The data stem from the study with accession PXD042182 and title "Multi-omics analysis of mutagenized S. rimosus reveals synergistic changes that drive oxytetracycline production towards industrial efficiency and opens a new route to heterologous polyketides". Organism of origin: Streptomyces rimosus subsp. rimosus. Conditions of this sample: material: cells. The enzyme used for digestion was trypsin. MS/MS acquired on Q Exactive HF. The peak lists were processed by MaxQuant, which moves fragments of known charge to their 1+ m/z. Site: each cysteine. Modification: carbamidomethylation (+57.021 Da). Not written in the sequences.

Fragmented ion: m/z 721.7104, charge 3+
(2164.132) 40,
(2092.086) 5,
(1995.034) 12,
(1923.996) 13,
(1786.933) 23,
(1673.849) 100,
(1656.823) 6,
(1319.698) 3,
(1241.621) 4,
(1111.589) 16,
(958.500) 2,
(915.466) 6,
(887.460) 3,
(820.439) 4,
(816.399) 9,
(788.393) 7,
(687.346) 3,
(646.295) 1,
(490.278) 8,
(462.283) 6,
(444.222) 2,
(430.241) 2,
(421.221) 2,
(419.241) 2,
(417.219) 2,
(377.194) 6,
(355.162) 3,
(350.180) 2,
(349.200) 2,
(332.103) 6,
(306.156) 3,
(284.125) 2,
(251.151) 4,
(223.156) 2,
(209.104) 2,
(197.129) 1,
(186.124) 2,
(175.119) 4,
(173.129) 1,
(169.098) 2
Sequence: APAHLPQEQSQRPGHVPSAR 90%
PTMs: none | Calculated monoisotopic mass: 2162.1093 Da | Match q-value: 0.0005 | Protein: Sulfurtransferase (SRIMR7_16605, A0ABY3Z0J4) | Measured neutral mass: 2162.109 Da | Residues the ladder does not order: P6-E8, Q9-R12, P13-V16, P17-A19
Peak identities:
169.098 b(2)
175.119 y(1)
197.129 int VP
209.104 int AH
223.156 int HL-CO
251.151 int HL
306.156 int PAH
349.200 a(4)
355.162 int PQE
377.194 b(4)
419.241 int PAHL
421.221 int HVPS
430.241 y(4)
462.283 a(5)
490.278 b(5)
820.439 y(8)
1319.698 y(12)
1656.823 y(15)-NH3
1673.849 y(15)
1786.933 y(16)
1923.996 y(17)
1995.034 y(18)
2092.086 y(19)